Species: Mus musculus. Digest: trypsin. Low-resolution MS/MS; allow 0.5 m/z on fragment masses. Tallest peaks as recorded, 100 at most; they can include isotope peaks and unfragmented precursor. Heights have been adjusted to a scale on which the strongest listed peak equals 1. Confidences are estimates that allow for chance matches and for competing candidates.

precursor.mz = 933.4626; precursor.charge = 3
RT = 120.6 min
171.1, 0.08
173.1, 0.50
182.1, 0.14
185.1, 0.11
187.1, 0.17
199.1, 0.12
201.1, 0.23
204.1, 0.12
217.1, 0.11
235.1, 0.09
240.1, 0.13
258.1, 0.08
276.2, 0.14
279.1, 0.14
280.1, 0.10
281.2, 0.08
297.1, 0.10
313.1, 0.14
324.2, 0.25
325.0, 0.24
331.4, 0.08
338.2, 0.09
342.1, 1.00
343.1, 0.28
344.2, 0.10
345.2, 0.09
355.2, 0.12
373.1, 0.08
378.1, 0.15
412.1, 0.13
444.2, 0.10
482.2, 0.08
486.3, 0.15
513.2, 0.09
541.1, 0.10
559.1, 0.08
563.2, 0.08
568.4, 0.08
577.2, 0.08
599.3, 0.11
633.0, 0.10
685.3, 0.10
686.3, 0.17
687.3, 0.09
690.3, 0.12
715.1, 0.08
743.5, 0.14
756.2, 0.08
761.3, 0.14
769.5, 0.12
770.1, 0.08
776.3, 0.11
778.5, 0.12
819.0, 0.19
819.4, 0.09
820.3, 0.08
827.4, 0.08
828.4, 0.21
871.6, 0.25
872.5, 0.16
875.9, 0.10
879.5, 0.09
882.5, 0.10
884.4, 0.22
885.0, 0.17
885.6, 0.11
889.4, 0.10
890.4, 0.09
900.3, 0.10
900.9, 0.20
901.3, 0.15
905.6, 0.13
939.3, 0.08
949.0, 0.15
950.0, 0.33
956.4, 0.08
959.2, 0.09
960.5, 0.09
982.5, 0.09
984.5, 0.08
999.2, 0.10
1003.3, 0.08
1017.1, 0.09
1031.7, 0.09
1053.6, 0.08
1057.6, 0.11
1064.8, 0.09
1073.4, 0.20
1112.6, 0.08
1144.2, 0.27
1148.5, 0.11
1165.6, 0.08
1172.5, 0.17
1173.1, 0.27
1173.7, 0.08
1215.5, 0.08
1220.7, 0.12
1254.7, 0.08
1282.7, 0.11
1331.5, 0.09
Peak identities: 182.1 y1, 187.1 a2, 342.1 y2, 486.3 b4, 599.3 b5, 685.3 b13 2+, 686.3 b6, 687.3 b6 iso1, 743.5 b7, 778.5 b15 2+, 828.4 b16 2+, 871.6 b8, 872.5 b8 iso1, 884.4 b17 2+, 900.3 y8, 950.0 b18 2+, 984.5 b19-H2O 2+, 1144.2 b22 2+, 1165.6 b11-H2O, 1173.1 b23 2+, 1254.7 a12, 1282.7 b12
Putative peptide: TIDRLSGKPTNVSVSVIMSEGDGIC[Carbamidomethyl]Y (confident, 98%)
Mods: carbamidomethylation on C25
Elemental formula: C118H196N32O42S2
Explained intensity: 32%
Cleavages seen: 15 of 25
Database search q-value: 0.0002
Order not fixed by the main ion series: T1-R4, P9-V12, V14-S15, S19-D22